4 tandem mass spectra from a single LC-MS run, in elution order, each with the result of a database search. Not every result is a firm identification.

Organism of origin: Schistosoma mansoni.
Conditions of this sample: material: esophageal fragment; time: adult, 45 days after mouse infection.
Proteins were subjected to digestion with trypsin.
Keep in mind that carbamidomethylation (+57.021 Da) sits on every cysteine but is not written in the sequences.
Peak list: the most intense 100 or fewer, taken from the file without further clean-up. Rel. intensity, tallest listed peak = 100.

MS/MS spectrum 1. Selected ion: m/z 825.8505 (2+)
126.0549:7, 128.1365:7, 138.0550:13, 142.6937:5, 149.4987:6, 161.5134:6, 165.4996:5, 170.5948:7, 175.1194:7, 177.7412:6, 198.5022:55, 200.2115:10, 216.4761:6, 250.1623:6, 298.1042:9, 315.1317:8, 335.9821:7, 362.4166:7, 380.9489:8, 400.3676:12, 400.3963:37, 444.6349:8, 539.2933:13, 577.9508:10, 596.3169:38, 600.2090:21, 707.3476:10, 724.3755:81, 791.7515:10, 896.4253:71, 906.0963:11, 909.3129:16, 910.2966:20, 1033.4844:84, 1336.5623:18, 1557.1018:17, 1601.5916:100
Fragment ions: -
Proposed sequence: not identified

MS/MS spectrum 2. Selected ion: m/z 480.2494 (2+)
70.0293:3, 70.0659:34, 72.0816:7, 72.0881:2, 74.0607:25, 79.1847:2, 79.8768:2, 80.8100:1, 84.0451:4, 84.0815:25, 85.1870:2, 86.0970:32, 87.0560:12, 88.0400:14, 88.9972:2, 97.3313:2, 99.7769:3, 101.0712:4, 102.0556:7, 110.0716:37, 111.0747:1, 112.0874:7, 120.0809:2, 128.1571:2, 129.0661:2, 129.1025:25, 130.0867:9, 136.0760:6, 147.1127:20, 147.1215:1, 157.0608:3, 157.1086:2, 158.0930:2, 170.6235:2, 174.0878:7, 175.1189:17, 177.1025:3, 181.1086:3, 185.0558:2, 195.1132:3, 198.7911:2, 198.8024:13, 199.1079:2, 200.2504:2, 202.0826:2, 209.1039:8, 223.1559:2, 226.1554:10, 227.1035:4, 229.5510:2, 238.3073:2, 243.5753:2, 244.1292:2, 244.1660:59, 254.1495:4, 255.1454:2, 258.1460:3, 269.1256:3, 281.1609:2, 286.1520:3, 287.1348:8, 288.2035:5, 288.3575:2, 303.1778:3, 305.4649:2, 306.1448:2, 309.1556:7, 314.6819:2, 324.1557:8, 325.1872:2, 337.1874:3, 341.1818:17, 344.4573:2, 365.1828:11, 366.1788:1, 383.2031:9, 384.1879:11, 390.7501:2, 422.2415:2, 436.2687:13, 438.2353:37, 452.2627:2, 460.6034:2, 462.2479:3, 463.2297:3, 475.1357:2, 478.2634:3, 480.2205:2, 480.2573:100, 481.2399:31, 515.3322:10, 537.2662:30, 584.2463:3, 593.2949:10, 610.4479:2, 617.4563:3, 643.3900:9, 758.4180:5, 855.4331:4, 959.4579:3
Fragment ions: y1 175.12, y2 288.20, y4 515.33, y5 643.39, y6 758.42, b2 202.08, y1-H2O 157.11, y1-NH3 158.09, b2-NH3 185.06, a1 87.06, a2 174.09, imm Q-NH3 84.05, imm L/I 86.10, imm D 88.04, imm Q 101.07, imm R-NH3 112.09
Proposed sequence: NSDQNIIR, medium, 70%

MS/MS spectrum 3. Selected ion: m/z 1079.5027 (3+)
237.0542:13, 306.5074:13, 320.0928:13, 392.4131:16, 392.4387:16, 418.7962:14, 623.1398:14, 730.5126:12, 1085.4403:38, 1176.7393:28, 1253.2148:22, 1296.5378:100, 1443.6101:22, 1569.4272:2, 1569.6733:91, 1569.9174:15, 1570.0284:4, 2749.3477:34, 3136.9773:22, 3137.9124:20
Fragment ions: -
Proposed sequence: unidentified

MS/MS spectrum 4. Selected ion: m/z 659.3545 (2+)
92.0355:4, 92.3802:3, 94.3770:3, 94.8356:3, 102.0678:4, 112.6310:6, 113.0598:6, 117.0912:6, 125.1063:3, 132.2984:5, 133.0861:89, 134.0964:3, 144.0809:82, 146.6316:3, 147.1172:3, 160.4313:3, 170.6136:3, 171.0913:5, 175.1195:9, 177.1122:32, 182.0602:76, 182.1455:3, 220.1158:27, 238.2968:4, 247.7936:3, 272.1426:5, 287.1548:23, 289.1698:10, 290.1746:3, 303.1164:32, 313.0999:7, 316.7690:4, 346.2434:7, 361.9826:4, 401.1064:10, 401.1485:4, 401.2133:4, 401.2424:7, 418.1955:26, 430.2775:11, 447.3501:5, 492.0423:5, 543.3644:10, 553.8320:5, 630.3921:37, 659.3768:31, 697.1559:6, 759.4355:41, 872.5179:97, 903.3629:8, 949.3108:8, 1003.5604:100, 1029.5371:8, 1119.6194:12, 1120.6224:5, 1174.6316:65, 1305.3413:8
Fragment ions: -
Proposed sequence: unidentified